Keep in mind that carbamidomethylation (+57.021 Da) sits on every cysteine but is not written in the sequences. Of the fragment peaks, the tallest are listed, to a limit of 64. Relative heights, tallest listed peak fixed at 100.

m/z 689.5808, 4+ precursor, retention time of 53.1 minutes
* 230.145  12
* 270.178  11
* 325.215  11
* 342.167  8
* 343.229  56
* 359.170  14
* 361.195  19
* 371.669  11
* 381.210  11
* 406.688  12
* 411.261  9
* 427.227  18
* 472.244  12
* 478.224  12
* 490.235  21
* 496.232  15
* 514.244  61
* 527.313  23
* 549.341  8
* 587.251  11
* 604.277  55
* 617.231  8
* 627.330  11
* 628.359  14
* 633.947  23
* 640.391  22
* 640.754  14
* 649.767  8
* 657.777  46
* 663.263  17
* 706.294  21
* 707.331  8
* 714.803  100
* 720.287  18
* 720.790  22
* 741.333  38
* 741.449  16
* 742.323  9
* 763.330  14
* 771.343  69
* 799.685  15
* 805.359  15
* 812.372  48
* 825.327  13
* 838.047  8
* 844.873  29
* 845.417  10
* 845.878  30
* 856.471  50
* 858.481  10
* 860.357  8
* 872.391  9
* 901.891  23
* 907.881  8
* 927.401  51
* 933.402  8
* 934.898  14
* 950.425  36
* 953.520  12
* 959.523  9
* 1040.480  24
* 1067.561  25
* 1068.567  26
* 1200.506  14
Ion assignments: 361.195 = y2, 490.235 = y3, 604.277 = y4, 741.333 = y5, 812.372 = y6, 406.688 = y6(2+), 927.401 = y7, 1040.480 = y8, 1200.506 = y9, 657.777 = y10(2+), 714.803 = y11(2+), 771.343 = y12(2+), 844.873 = y13(2+), 901.891 = y14(2+), 950.425 = y15(2+), 633.947 = y15(3+), 230.145 = b2, 343.229 = b3, 527.313 = b5, 640.391 = b6, 741.449 = b7, 856.471 = b8, 953.520 = b9, 1067.561 = b10, 587.251 = y4-NH3, 706.294 = y11-NH3(2+), 325.215 = b3-H2O, 359.170 = internal PNF, 514.244 = internal PSITD, 1068.567 = b10 M+1
Best candidate: TKIPSITDPNFINNCLDAHNEWR - very strong
Mods: only the fixed ones
Calculated monoisotopic mass: 2754.3184 Da
Share of listed intensity explained: 70%
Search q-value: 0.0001
Neutral mass: 2754.294 Da
Peptide ends: one end was not made by the enzyme

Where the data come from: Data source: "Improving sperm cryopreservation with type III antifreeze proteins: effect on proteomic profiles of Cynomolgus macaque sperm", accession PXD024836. The sample: organism: Macaca fascicularis; material: sperm. Digested with trypsin. Run on timsTOF Pro.